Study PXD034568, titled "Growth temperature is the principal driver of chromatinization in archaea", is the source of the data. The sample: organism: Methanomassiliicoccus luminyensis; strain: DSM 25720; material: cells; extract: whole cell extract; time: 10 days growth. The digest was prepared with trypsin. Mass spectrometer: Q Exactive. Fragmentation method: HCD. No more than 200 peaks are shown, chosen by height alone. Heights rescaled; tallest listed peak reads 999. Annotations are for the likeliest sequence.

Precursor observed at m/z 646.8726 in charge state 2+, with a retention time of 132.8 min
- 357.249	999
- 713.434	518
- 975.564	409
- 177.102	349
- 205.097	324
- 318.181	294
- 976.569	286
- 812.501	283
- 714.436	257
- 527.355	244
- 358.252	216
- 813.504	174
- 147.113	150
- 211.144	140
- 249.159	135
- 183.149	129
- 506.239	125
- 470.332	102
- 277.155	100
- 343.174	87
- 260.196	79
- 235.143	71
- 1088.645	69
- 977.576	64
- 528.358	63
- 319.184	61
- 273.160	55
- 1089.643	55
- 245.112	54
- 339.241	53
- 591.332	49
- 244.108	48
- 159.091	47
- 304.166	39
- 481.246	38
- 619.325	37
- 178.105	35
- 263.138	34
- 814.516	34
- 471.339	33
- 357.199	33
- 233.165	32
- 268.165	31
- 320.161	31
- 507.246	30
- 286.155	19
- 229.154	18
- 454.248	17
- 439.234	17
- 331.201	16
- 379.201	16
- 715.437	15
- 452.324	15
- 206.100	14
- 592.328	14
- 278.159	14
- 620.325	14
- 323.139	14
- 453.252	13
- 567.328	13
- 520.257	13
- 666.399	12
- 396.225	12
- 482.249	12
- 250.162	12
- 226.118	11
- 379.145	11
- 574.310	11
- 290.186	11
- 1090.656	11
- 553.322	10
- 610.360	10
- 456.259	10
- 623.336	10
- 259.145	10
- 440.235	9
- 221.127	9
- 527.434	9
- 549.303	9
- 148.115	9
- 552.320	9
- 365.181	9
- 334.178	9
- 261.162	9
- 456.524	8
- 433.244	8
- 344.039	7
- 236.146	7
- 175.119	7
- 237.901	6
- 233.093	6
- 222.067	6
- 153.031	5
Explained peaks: 147.113: y1, 260.196: y2, 357.249: y3, 470.332: y4, 527.355: y5, 713.434: y6, 812.501: y7, 975.564: y8, 1088.645: y9, 205.097: b2, 318.181: b3, 481.246: b4, 339.241: y3-H2O, 452.324: y4-H2O, 177.102: a2, 290.186: a3, 453.252: a4, 183.149: internal LP-CO, 211.144: internal LP, 233.165: internal FI-CO, 235.143: internal YV-CO, 244.108: internal WG, 249.159: internal IY-CO, 261.162: internal FI, 263.138: internal YV, 268.165: internal GLP, 277.155: internal IY, 286.155: internal VW, 343.174: internal VWG, 454.248: internal WGLP, 456.259: internal VWGL, 506.239: internal YVWG, 159.091: imm(W), 148.115: y1 iso1, 178.105: a2 iso1, 206.100: b2 iso1, 236.146: internal YV-CO iso1, 250.162: internal IY-CO iso1, 278.159: internal IY iso1, 319.184: b3 iso1, 358.252: y3 iso1, 471.339: y4 iso1, 482.249: b4 iso1, 507.246: internal YVWG iso1, 528.358: y5 iso1, 714.436: y6 iso1, 715.437: y6 iso2, 813.504: y7 iso1, 976.569: y8 iso1, 977.576: y8 iso2, 1089.643: y9 iso1, 1090.656: y9 iso2
Suggested sequence: GFIYVWGLPLK
How sure: high, 99%
Modifications: none
Elemental formula: C67H97N13O13
Error: -1.7 ppm
Matched intensity: 90%
Bonds covered: 9 of 10
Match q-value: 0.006
From protein: Argininosuccinate synthase (argG, R9T6B4)
Residues the ladder does not order: G1-F2